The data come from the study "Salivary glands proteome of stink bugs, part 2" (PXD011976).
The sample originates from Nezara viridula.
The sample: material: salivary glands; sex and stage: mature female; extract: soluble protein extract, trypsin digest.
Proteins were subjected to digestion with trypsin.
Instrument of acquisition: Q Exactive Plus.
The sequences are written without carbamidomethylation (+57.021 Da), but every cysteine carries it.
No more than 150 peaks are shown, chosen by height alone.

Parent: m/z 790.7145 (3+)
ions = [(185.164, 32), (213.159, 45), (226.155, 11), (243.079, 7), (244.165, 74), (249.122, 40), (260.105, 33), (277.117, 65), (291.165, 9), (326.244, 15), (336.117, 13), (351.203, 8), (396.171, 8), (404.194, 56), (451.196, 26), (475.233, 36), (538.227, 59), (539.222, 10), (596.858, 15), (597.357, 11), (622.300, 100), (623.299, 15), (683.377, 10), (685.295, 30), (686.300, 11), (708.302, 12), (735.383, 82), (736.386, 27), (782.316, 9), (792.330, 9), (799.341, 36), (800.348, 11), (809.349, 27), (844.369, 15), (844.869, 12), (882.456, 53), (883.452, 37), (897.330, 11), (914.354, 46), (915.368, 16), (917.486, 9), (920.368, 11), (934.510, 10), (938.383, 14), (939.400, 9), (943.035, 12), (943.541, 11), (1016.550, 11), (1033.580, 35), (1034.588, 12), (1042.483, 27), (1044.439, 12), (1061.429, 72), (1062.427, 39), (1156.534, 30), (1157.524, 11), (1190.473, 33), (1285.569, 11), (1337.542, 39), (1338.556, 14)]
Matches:
1. LVIWNGPPGVFEFDNFSCGSK | 99%
Modifications: only the fixed ones
Calculated monoisotopic mass: 2369.1151 Da
Bond coverage: 13 of 20
Source protein: Phosphoglycerate kinase (NEZAVI_LOCUS15796, A0A9P0HTW8)
Precursor neutral mass: 2369.122 Da
Peak identities: 291.165 y3, 451.196 y4, 538.227 y5, 685.295 y6, 799.341 y7, 914.354 y8, 1061.429 y9, 1190.473 y10, 1337.542 y11, 844.369 y15^2+, 213.159 b2, 326.244 b3, 683.377 b6, 934.510 b9, 1033.580 b10, 782.316 y7-NH3, 897.330 y8-NH3, 917.486 b9-NH3, 1016.550 b10-NH3, 185.164 a2, 249.122 int FE-CO, 277.117 int FE, 351.203 int PPGV, 686.300 y6 M+1, 800.348 y7 M+1, 844.869 y15^2+ M+1, 1034.588 b10 M+1, 1062.427 y9 M+1, 1338.556 y11 M+1
Likely interfering peptide: MQYGDLTEFENCFLFACPK, 3+, precursor 790.68. Ions: 244.165 y2, 260.105 b2, 404.194 y3, 475.233 y4, 622.300 y5, 708.302 b6, 735.383 y6, 809.349 b7, 882.456 y7, 938.383 b8, 1042.483 y8, 1285.569 y10